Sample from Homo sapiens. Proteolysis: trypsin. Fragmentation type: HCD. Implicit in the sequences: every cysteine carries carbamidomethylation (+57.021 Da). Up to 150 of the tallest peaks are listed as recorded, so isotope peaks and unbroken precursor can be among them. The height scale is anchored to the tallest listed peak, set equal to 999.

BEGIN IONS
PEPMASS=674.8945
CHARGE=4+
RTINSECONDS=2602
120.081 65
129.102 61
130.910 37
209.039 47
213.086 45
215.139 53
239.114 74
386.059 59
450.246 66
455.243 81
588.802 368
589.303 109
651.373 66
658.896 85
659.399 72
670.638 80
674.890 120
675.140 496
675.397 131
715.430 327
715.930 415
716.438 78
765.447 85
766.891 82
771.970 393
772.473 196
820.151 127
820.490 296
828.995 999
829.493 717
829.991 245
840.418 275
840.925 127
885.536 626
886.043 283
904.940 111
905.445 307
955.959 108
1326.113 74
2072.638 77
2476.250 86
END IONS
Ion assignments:
ion	m/z
y(11)++	715.43
y(12)++	771.97
y(13)++	829.00
y(14)++	885.54
y(21)+++	820.15
b(2)	239.11
y(1)-H2O	129.10
b(4)-H2O	450.25
b(9)-H2O++	455.24
parent-NH3++++	670.64
parent++++	674.89
int. TL	215.14
imm F	120.08
y(11)++ iso1	715.93
y(11)++ iso2	716.44
y(12)++ iso1	772.47
y(21)+++ iso1	820.49
y(13)++ iso1	829.49
y(13)++ iso2	829.99
y(14)++ iso1	886.04
Candidates, best first:
- THKTASSTLLNILFRFGQKHRLK (fairly confident, 90%)
Theoretical neutral mass: 2695.5398 Da
Precursor mass error: +3.4 ppm
Bond coverage: 5 of 22
Species: Homo sapiens
Observed mass: 2695.549 Da